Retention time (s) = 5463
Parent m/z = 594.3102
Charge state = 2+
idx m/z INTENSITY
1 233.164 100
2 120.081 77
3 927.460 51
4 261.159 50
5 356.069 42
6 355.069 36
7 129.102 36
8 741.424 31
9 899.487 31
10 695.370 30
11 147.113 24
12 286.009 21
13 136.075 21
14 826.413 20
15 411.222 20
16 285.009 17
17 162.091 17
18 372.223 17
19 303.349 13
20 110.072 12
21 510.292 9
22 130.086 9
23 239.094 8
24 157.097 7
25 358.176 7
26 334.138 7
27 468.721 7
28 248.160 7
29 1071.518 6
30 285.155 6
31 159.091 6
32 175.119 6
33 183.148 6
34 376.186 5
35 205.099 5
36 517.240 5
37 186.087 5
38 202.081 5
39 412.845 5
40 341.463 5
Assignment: FITMGQVYTK (99%)
Formula: C55H86N12O15S | Intensity explained: 59% | Bond coverage: 7 of 9 | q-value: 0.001 | Measured neutral mass: 1186.606 Da | Order not fixed by the main ion series: F1-I2, G5-Q6
Fragment ions:
147.113	y1
248.160	y2
411.222	y3
510.292	y4
695.370	y6
826.413	y7
927.460	y8
261.159	b2
129.102	y1-H2O
130.086	y1-NH3
233.164	a2
186.087	int(GQ)
285.155	int(GQV)
120.081	immonium F
136.075	immonium Y

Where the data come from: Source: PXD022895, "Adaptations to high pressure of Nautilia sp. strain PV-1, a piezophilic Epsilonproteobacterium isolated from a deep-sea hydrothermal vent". Sample organism: Nautilia sp. PV-1. Conditions of this sample: strain: PV-1; material: cells; genome: NZ_CP026530. Digested with trypsin. The peptides were measured on Q Exactive HF.